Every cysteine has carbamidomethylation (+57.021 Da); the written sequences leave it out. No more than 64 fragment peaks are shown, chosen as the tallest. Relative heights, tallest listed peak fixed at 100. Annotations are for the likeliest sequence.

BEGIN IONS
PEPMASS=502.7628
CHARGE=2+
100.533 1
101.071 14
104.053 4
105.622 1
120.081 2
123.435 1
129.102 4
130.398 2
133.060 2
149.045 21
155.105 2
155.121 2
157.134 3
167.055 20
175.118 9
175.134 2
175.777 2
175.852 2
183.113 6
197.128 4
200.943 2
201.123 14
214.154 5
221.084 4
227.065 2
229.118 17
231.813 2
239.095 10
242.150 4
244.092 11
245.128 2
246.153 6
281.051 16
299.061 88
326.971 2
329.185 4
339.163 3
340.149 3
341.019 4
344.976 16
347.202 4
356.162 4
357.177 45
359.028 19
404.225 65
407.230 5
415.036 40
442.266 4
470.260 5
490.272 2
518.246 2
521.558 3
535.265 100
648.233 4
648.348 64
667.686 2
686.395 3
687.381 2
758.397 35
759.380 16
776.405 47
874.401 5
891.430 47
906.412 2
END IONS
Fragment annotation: {"175.118": "y1", "246.153": "y2", "347.202": "y3", "404.225": "y4", "535.265": "y5", "648.348": "y6", "776.405": "y7", "891.430": "y8", "229.118": "b2", "357.177": "b3", "470.260": "b4", "758.397": "y7-H2O", "874.401": "y8-NH3", "339.163": "b3-H2O", "340.149": "b3-NH3", "201.123": "a2", "329.185": "a3", "442.266": "a4", "214.154": "QL-CO internal", "242.150": "QL internal", "244.092": "DQ internal", "101.071": "Q immonium", "104.053": "M immonium"}
Putative IDs:
1. LDQLMGTAR, probability 99%
Theoretical neutral mass: 1003.5121 Da; Matched intensity: 61%; Species: Mus musculus; Measured neutral mass: 1003.511 Da; Residues the ladder does not order: none

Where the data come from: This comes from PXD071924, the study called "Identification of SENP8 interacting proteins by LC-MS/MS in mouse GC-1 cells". This sample is of Mus musculus origin. Recorded for this sample: strain: GC-1 spermatogonial cell line; material: cell lysate; extract: anti-Flag immunoprecipitation, in-gel digest. Enzymatic digestion was performed using trypsin. Tandem mass spectra were obtained on Orbitrap Fusion Lumos. Fragment peaks have been charge-reduced to 1+ wherever their charge could be determined.